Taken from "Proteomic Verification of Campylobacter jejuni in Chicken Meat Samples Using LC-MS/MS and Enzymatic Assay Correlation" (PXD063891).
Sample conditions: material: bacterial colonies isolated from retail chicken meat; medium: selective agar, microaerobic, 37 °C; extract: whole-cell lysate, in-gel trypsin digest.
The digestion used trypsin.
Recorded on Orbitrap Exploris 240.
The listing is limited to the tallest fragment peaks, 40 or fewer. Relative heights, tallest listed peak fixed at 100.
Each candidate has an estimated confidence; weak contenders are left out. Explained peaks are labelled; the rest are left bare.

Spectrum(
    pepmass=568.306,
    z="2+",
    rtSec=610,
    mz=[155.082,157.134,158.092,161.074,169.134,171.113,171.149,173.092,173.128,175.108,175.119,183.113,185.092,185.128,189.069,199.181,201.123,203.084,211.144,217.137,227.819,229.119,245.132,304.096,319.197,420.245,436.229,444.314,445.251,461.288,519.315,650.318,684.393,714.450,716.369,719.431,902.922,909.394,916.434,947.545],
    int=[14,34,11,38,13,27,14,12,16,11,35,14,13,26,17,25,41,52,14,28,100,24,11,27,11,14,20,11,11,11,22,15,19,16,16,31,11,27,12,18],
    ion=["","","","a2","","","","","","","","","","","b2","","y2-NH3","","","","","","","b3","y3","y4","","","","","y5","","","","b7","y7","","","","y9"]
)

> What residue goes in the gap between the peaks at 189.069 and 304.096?
gap=115.027; residue=aspartate (D); residue mass=115.027

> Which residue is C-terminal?
K (lysine).

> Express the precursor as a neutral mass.
Neutral mass = 2 × (m/z − 1.00728) = 1134.597 Da.

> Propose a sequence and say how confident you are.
{"GMDITVVTTAK": 0.99}

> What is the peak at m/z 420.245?
The identity of the m/z 420.245 peak is y4: the last 4 residues (TTAK), charge 1+.

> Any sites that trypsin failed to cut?
Zero.

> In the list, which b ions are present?
b2, b3 and b7.

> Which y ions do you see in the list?
y3, y4, y5, y7 and y9.